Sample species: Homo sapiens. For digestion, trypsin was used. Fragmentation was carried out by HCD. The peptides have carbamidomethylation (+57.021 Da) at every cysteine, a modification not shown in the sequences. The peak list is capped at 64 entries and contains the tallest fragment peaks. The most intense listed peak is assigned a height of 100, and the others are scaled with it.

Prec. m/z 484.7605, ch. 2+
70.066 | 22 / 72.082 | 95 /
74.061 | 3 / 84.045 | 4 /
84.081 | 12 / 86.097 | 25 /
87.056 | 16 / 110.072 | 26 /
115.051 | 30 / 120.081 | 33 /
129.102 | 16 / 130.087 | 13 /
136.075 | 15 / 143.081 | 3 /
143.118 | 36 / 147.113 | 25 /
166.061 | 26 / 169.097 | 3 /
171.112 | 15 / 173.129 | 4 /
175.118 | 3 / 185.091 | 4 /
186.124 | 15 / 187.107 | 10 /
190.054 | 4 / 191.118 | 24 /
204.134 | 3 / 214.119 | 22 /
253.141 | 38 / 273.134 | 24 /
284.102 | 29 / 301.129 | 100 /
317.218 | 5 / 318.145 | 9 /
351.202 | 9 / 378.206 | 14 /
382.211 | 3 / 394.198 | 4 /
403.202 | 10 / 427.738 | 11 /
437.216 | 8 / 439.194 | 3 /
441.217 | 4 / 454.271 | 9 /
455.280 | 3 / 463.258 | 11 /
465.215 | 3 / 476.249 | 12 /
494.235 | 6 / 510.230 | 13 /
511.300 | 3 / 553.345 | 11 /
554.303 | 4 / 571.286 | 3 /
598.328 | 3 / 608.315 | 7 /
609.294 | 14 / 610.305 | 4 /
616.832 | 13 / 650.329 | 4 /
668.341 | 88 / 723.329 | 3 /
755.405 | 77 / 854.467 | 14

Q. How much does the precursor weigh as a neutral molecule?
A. 967.506 Da, the result of (m/z minus 1.00728) times 2.

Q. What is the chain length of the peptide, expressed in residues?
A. Residue count: 9.

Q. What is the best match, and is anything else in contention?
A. (carb)-AVSDVHAVK
Posterior probability: 0.99

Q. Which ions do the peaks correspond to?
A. immonium V at 72.08 | y7 at 755.41 | b1 at 115.05 | immonium H at 110.07 | y1 at 147.11 | b2 at 214.12 | a1 at 87.06 | y1-H2O at 129.10 | a2 at 186.12 | y8 at 854.47 | y7^2 at 378.21 | y1-NH3 at 130.09 | immonium K-NH3 at 84.08 | precursor-NH3^2 at 476.25 | y5 at 553.35 | y8^2 at 427.74 | y3 at 317.22 | internal SDVH at 439.19

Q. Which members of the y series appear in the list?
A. y1, y3, y5, y7 and y8.